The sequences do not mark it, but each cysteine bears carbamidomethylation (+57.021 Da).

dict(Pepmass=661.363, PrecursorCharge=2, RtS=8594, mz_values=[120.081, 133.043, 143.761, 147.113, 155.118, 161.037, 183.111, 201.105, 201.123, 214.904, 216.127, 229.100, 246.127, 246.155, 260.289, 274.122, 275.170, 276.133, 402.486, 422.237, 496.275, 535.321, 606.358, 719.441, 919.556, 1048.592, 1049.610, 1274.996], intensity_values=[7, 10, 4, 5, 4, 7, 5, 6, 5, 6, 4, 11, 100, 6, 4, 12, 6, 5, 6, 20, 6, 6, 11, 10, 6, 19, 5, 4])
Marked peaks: y1 147.113, y2 275.170, y3 422.237, y4 535.321, y5 606.358, y6 719.441, y8 919.556, y9 1048.592, b2 274.122, a1 133.043, a2 246.127, internal-SL-H2O 183.111, internal-SL 201.123, internal-FQ 276.133, imm. F 120.081
Likeliest peptide: CIESLIAIFQK
Certainty: confident, 99%
Runners-up: none
Mods: only the fixed ones
Intensity explained: 76%
Bonds covered: 8 of 10
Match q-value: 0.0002
Protein: Protein S100-A11 (S100A11, P31950)
Organism: Sus scrofa

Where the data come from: Taxon: Sus scrofa domesticus. Digestion was done with trypsin. The spectra come from Q Exactive HF, and fragmentation was by HCD.